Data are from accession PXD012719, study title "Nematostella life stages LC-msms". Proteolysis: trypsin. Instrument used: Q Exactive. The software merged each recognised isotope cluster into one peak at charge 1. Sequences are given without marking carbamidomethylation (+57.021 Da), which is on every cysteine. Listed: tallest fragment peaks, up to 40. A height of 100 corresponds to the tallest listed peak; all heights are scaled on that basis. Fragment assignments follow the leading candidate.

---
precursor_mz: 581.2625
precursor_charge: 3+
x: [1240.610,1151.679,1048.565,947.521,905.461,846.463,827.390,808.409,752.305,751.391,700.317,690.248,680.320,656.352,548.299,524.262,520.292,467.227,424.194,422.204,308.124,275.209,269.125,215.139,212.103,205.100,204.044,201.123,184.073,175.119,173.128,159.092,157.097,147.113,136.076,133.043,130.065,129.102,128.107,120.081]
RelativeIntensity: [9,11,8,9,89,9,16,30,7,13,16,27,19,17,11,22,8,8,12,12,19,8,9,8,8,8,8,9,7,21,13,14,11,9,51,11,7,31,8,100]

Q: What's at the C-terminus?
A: Arginine, R.

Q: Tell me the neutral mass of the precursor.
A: 1740.766 Da. Working: subtract the proton mass 1.00728 from the m/z, then multiply by 3.

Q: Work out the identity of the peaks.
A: 120.081 immonium F | 133.043 immonium C(cam) | 136.076 immonium Y | 159.092 immonium W | 175.119 y1 | 204.044 b1 | 269.125 internal-PGN | 524.262 y3 | 690.248 b5 | 751.391 y5 | 808.409 y6 | 905.461 y7

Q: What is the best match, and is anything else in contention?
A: [Carbamyl]-CDKNEFPGNLWYR - 0.85; else anything else - 0.15

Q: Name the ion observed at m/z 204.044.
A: You are looking at b1 at m/z 204.044, which corresponds to the first residue (C), charge 1+.